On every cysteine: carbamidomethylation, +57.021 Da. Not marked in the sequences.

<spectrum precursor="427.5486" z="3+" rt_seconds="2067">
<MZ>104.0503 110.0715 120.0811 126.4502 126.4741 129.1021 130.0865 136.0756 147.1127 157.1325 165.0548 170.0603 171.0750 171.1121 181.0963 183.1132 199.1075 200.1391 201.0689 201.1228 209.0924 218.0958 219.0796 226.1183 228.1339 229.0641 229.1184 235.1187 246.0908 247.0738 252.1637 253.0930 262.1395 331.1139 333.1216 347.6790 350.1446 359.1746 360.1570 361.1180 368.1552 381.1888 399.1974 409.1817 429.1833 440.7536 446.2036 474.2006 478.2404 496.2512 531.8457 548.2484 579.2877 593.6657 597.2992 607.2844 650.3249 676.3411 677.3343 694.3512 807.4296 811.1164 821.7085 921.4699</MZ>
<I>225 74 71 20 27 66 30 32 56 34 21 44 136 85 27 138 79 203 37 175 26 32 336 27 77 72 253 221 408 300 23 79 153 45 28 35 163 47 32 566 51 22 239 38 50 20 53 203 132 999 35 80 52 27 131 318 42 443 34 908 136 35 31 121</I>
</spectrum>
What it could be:
* IDMNLPTPHDK | 0.99
Mods: none | Chemical formula: C55H89N15O18S | Calculated monoisotopic mass: 1279.6231 Da | Error: +0.7 ppm | Cleavages seen: 9 of 10 | From protein: SnoaL-like domain-containing protein (SMACR_02086, A0A8S8ZMU2) | Protein's organism: Sordaria macrospora | Neutral mass: 1279.624 Da | Residues the ladder does not order: I1-D2
Peak identities:
110.0715  imm(H)
129.1021  y1-H2O
130.0865  y1-NH3
147.1127  y1
171.1121  internal PT-CO
181.0963  internal PT-H2O
199.1075  internal PT
200.1391  internal NL-CO
201.1228  a2
218.0958  internal MN-CO
219.0796  internal DM-CO
228.1339  internal NL
229.1184  b2
235.1187  internal PH
246.0908  internal MN
247.0738  internal DM
253.0930  internal HD
262.1395  y2
347.6790  y6++
350.1446  internal PHD
359.1746  internal MNL
360.1570  b3
361.1180  internal DMN
381.1888  y3-H2O
399.1974  y3
446.2036  a4
474.2006  b4
478.2404  y4-H2O
496.2512  y4
548.2484  internal PTPHD
579.2877  y5-H2O
597.2992  y5
676.3411  y6-H2O
694.3512  y6
807.4296  y7
921.4699  y8

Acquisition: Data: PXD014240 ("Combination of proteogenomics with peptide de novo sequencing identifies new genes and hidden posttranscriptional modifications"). The analysed material came from Sordaria macrospora. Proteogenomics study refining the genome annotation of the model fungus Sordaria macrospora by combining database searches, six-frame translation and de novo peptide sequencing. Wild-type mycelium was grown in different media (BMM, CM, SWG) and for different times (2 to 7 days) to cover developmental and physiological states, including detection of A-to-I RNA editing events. Sample details: strain: R19027 (wild type); genotype: wild type; genome: PRJNA391581; material: mycelium; time: 7 days; medium: BMM liquid medium; method: trypsin digestion, pH 8. Protease used: trypsin.